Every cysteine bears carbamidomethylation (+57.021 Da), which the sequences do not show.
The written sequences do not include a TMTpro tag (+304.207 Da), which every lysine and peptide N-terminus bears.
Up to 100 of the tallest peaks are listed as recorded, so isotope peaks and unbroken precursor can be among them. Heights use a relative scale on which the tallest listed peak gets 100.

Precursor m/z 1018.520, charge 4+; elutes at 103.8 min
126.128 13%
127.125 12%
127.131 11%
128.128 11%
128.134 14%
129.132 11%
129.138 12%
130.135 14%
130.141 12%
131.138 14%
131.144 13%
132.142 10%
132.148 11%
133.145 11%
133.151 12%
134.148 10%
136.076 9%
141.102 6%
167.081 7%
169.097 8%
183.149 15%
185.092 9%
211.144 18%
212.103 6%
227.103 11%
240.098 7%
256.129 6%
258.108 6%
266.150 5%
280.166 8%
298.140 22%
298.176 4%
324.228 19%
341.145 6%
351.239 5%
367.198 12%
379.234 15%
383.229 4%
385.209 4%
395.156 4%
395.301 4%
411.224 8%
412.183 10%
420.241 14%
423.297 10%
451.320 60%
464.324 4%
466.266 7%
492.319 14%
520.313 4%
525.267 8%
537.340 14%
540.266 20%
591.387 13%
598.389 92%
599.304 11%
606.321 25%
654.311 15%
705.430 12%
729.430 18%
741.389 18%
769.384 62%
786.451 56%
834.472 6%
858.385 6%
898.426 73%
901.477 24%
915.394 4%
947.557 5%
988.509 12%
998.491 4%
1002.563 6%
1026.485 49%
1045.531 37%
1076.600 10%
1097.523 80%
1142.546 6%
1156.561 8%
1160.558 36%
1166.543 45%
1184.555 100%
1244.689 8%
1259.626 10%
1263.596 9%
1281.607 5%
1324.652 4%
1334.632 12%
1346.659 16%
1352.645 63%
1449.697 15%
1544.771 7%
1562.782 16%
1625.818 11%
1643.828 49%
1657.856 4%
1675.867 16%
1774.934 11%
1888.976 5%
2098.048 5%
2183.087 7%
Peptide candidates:
1. DWYEQASPAPLLVNPEALEPSLSVN[Deamidated]GSDGMFK - secure, 99%
PTMs: deamidation on N25; Theoretical neutral mass: 4070.0480 Da; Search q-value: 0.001; Protein: Disks large homolog 3 (Dlg3, Q62936); Organism: Rattus norvegicus; Observed mass: 4070.051 Da; Order taken from the database: P15-E19, P20-L22
What each peak is: 451.320 is y1; 598.389 is y2; 729.430 is y3; 786.451 is y4; 901.477 is y5; 988.509 is y6; 1045.531 is y7; 1160.558 is y8; 1259.626 is y9; 1346.659 is y10; 1643.828 is y13; 2183.087 is y18; 420.241 is b1; 606.321 is b2; 769.384 is b3; 898.426 is b4; 1026.485 is b5; 1097.523 is b6; 1184.555 is b7; 1281.607 is b8; 1352.645 is b9; 1449.697 is b10; 1562.782 is b11; 1675.867 is b12; 1774.934 is b13; 1888.976 is b14; 1142.546 is y8-H2O; 1625.818 is y13-H2O; 1166.543 is b7-H2O; 1263.596 is b8-H2O; 1334.632 is b9-H2O; 1544.771 is b11-H2O; 1657.856 is b12-H2O; 2098.048 is b16-NH3; 741.389 is a3; 998.491 is a5; 1156.561 is a7; 1324.652 is a9; 141.102 is internal PA-CO; 167.081 is internal SP-H2O; 169.097 is internal PA; 183.149 is internal PL-CO; 185.092 is internal SP; 211.144 is internal PL; 212.103 is internal NP; 227.103 is internal PE; 240.098 is internal EQ-H2O; 256.129 is internal ASP; 258.108 is internal EQ; 266.150 is internal PAP; 280.166 is internal PSL-H2O; 298.140 is internal PEA; 298.176 is internal PSL; 324.228 is internal PLL; 341.145 is internal NPE; 379.234 is internal PAPL; 385.209 is internal PSLS; 411.224 is internal PEAL; 412.183 is internal NPEA; 423.297 is internal PLLV; 492.319 is internal PAPLL; 537.340 is internal PLLVN; 540.266 is internal PEALE; 591.387 is internal PAPLLV; 599.304 is internal PSLSVN[Deamidated]; 136.076 is imm Y; 126.128 is reporter; 127.125 is reporter; 127.131 is reporter; 128.128 is reporter; 128.134 is reporter; 129.132 is reporter; 129.138 is reporter; 130.135 is reporter; 130.141 is reporter; 131.138 is reporter; 131.144 is reporter; 132.142 is reporter; 132.148 is reporter; 133.145 is reporter; 133.151 is reporter; 134.148 is reporter

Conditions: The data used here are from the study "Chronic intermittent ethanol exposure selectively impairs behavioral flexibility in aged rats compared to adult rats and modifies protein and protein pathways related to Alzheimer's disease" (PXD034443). The sample comes from Rattus norvegicus. Conditions of this sample: material: hippocampus; time: young adult (8 weeks old at start); tmt mix: ethanol gavage and water gavage rats; fraction: 22. Protease for the digest: trypsin. Acquired on Q Exactive HF.